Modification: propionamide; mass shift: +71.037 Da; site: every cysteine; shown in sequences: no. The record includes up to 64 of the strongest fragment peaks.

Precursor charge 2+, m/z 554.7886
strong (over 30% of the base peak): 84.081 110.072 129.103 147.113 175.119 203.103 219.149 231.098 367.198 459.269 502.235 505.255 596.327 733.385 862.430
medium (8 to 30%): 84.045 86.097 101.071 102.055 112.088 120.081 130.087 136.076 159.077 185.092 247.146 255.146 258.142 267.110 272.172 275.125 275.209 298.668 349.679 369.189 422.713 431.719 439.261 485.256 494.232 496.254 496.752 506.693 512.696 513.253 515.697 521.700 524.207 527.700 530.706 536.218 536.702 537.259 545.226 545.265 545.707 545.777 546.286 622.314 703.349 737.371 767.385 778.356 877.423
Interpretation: VFEHHGQVR
Match probability: 0.99
PTMs: none
Elemental formula: C49H73N17O13
Monoisotopic mass: 1107.5574 Da
Matched intensity: 48%
Bonds covered: 6 of 8
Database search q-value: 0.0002
Order not fixed by the main ion series: G6-V8
Assignments:
175.119  y1
459.269  y4
596.327  y5
298.668  y5^2+
733.385  y6
367.198  y6^2+
862.430  y7
431.719  y7^2+
505.255  y8^2+
247.146  b2
513.253  b4
422.713  y7-18^2+
496.254  y8-18^2+
219.149  a2
545.777  precursor-18^2+
267.110  EH internal
275.125  HH internal
84.045  imm. E-18
101.071  imm. Q
102.055  imm. E
110.072  imm. H
112.088  imm. R-17
120.081  imm. F

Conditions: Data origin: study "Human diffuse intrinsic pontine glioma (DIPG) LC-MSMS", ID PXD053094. Origin (species): Homo sapiens. Conditions of this sample: material: anti-Flag immunoprecipitate from whole-cell lysate; extract: Flag affinity pull-down, SDS-PAGE gel bands. The digest was prepared with trypsin. Fragment spectra were generated by HCD and measured on Q Exactive HF.